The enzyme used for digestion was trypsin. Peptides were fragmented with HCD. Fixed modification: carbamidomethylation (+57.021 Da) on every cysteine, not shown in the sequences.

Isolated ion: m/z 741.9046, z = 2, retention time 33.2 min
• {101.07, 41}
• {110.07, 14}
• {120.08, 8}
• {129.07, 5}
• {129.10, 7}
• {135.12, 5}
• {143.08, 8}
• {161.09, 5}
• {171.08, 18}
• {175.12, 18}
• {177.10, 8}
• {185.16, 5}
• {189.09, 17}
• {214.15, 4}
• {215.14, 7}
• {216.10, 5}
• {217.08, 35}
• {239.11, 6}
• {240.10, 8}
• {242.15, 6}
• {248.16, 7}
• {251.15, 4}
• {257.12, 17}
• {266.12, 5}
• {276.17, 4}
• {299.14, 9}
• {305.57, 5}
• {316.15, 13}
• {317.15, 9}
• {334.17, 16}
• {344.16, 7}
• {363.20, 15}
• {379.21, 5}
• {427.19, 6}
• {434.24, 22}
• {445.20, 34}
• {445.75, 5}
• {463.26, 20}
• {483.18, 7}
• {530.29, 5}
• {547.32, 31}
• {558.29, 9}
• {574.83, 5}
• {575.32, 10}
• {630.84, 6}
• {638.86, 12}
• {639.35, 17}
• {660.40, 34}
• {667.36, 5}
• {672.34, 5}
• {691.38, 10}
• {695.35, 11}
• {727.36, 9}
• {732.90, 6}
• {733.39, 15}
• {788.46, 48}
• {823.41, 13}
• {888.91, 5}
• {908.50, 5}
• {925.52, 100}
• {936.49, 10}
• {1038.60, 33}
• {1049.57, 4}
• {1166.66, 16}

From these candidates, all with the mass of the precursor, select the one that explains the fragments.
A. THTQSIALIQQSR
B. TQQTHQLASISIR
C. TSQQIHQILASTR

C (TSQQIHQILASTR). Matched b and y ions by option: 3 for A, 2 for B and 20 for C.

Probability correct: 99%
Matched peaks: {"101.07": "imm(Q)", "110.07": "imm(H)", "161.09": "a2+", "171.08": "b2-H2O+", "175.12": "y1+", "189.09": "b2+", "214.15": "internal-QI-CO", "216.10": "internal-SQ", "242.15": "internal-QI", "251.15": "internal-IH", "257.12": "internal-QQ", "266.12": "internal-HQ", "276.17": "y2+", "299.14": "b3-H2O+", "317.15": "b3+", "344.16": "internal-SQQ", "363.20": "y3+", "379.21": "internal-QIH", "427.19": "b4-H2O+", "434.24": "y4+", "445.20": "b4+", "463.26": "y8++", "530.29": "y5-NH3+", "547.32": "y5+", "558.29": "b5+", "574.83": "y10-H2O++", "575.32": "y10-NH3++", "638.86": "y11-H2O++", "639.35": "y11-NH3++", "660.40": "y6+", "691.38": "y12++", "695.35": "b6+", "732.90": "prec-H2O++", "733.39": "prec-NH3++", "788.46": "y7+", "823.41": "b7+", "908.50": "y8-NH3+", "925.52": "y8+", "936.49": "b8+", "1038.60": "y9+", "1049.57": "b9+", "1166.66": "y10+"}